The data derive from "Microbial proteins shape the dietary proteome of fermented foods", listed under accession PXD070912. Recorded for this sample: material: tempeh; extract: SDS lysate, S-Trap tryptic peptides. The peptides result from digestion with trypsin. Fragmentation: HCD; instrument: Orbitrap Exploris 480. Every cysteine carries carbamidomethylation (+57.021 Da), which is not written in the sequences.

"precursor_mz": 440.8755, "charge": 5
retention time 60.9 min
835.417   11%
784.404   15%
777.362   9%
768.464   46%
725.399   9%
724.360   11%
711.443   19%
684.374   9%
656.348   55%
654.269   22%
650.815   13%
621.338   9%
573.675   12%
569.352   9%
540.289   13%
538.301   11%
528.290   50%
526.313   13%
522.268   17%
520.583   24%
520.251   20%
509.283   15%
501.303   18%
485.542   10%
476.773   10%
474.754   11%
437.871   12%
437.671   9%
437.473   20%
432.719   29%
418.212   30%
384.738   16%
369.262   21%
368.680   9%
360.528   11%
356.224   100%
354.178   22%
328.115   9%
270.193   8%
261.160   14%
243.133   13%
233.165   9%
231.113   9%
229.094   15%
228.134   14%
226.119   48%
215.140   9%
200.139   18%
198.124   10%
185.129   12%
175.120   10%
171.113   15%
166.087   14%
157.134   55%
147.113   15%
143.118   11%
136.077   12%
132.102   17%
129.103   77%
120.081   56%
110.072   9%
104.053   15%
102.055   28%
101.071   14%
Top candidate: RLVLSKNKPLVVQFQKFR
Chance of being right: 0.90
Chemical formula: C103H174N30O23 | Precursor mass error: +2.0 ppm | Backbone bonds with an ion: 8 of 17 | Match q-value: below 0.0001 | Measured neutral mass: 2199.341 Da
Assignments:
835.417   11% = n/a
784.404   15% = n/a
777.362   9% = n/a
768.464   46% = n/a
725.399   9% = y(5)
724.360   11% = n/a
711.443   19% = n/a
684.374   9% = n/a
656.348   55% = n/a
654.269   22% = n/a
650.815   13% = n/a
621.338   9% = n/a
573.675   12% = y(14) 3+
569.352   9% = n/a
540.289   13% = n/a
538.301   11% = n/a
528.290   50% = n/a
526.313   13% = y(8) 2+
522.268   17% = n/a
520.583   24% = n/a
520.251   20% = n/a
509.283   15% = n/a
501.303   18% = n/a
485.542   10% = n/a
476.773   10% = y(7) 2+
474.754   11% = n/a
437.871   12% = parent-NH3 5+ M+2
437.671   9% = parent-NH3 5+ M+1
437.473   20% = parent-NH3 5+
432.719   29% = n/a
418.212   30% = n/a
384.738   16% = n/a
369.262   21% = b(3)
368.680   9% = n/a
360.528   11% = n/a
356.224   100% = n/a
354.178   22% = n/a
328.115   9% = n/a
270.193   8% = b(2)
261.160   14% = n/a
243.133   13% = n/a
233.165   9% = b(6) 3+
231.113   9% = n/a
229.094   15% = n/a
228.134   14% = n/a
226.119   48% = n/a
215.140   9% = n/a
200.139   18% = n/a
198.124   10% = n/a
185.129   12% = n/a
175.120   10% = y(1)
171.113   15% = n/a
166.087   14% = n/a
157.134   55% = n/a
147.113   15% = n/a
143.118   11% = n/a
136.077   12% = n/a
132.102   17% = n/a
129.103   77% = n/a
120.081   56% = imm F
110.072   9% = n/a
104.053   15% = n/a
102.055   28% = n/a
101.071   14% = imm Q